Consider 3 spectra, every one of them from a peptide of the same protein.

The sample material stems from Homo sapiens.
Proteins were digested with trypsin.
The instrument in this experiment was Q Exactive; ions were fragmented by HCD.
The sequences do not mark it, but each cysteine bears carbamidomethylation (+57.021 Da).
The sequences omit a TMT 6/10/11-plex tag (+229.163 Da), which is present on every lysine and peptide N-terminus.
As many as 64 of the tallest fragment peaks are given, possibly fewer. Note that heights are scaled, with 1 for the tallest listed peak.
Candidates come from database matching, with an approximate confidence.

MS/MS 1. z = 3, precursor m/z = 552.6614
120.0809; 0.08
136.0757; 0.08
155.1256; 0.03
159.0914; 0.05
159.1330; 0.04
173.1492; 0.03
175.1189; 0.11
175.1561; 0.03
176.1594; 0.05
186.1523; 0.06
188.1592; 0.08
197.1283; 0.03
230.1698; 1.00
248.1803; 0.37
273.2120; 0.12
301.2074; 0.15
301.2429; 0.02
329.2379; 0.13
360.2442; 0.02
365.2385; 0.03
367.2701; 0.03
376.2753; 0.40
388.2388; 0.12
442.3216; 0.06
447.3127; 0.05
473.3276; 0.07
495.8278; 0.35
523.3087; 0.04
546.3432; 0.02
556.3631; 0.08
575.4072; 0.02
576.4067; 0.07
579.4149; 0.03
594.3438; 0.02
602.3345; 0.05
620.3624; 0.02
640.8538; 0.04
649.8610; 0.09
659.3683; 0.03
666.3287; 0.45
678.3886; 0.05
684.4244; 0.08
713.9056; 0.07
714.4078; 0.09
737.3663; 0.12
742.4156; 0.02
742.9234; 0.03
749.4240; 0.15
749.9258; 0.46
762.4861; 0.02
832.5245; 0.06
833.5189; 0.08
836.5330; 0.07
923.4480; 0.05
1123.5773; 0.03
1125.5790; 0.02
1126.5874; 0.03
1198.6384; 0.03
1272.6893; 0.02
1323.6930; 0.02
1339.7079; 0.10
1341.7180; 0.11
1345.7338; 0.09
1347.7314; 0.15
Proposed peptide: ASYDAWKK
ID confidence: near certain, 99%
Matched peaks: immonium Y at 136.0757, immonium W at 159.0914, cleaved tag at 230.1698, a1 at 273.2120, b1 at 301.2074, a2 at 360.2442, y2^2+ at 367.2701, y1 at 376.2753, b2 at 388.2388, y4^2+ at 495.8278, a3 at 523.3087, b7^2+ at 640.8538, b4 at 666.3287, y7^2+ at 678.3886, b5 at 737.3663, b6 at 923.4480

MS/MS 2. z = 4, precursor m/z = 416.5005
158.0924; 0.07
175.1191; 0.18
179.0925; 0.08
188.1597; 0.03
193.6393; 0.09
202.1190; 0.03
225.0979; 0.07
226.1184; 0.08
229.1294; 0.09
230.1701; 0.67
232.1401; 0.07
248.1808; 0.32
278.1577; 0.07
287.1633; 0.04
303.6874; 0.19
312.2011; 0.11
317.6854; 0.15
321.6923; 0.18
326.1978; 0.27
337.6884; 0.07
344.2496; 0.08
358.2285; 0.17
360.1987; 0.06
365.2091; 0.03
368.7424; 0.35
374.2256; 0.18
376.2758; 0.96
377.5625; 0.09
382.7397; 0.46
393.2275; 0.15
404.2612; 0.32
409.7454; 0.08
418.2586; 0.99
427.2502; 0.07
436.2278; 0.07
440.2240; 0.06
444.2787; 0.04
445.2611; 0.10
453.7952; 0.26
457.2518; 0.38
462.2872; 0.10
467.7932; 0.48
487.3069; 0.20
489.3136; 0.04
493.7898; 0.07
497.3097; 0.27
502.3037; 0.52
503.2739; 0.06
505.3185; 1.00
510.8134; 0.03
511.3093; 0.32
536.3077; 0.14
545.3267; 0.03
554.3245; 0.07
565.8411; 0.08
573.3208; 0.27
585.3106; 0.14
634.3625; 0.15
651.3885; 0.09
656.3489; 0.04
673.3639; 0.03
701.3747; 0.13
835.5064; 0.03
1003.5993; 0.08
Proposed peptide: RQHLAVSHEK
ID confidence: near certain, 99%
Matched peaks: b1^2+ at 193.6393, internal SH at 225.0979, cleaved tag at 230.1701, b6^3+ at 312.2011, b3-NH3^2+ at 317.6854, y3^2+ at 321.6923, b3^2+ at 326.1978, y4^2+ at 365.2091, b4-NH3^2+ at 374.2256, y1 at 376.2758, b4^2+ at 382.7397, b5-NH3^2+ at 409.7454, b5^2+ at 418.2586, b6^2+ at 467.7932, y2-H2O at 487.3069, b7-H2O^2+ at 502.3037, y2 at 505.3185, b7^2+ at 511.3093, b3-NH3 at 634.3625, b3 at 651.3885, b5 at 835.5064, b7-H2O at 1003.5993

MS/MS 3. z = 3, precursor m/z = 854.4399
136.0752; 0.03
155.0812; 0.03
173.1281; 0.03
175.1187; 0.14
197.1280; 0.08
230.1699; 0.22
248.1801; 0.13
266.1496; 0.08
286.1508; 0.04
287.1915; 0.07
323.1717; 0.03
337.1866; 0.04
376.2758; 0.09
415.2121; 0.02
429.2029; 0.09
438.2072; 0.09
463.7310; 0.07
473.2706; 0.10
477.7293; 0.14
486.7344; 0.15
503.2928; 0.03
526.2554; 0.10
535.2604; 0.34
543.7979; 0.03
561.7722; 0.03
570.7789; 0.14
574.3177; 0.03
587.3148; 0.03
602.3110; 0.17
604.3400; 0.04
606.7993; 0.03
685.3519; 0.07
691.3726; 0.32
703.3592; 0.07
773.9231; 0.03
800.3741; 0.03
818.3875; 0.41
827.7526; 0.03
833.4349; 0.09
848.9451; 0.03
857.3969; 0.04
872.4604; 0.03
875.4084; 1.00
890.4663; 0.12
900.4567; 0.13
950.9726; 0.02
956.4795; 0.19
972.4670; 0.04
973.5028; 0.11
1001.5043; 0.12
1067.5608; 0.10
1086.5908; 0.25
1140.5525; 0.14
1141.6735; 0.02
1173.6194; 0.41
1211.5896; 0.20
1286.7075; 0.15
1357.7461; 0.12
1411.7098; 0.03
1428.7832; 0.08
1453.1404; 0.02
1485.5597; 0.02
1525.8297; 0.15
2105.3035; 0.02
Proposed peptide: GWETDGPPAALSIM[Oxidation]AQSTSIQR
ID confidence: very likely, 90%
Matched peaks: internal GP at 155.0812, y1 at 175.1187, cleaved tag at 230.1699, internal PPA at 266.1496, y2-NH3 at 286.1508, b1 at 287.1915, internal GPPA at 323.1717, y6-H2O^2+ at 337.1866, b2 at 473.2706, y4 at 503.2928, a3 at 574.3177, y5-NH3 at 587.3148, b3 at 602.3110, y5 at 604.3400, b4-H2O at 685.3519, y6 at 691.3726, b4 at 703.3592, b5-H2O at 800.3741, b5 at 818.3875, b6-H2O at 857.3969, y17^2+ at 872.4604, b6 at 875.4084, y8 at 890.4663, b7 at 972.4670, y9-CH4SO at 973.5028, y10-CH4SO at 1086.5908, b9 at 1140.5525, y11-CH4SO at 1173.6194, b10 at 1211.5896, y12-CH4SO at 1286.7075, y13-CH4SO at 1357.7461, b12 at 1411.7098, y14-CH4SO at 1428.7832, y15-CH4SO at 1525.8297

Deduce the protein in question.
E3 ubiquitin-protein ligase UBR4 (UBR4, Q5T4S7).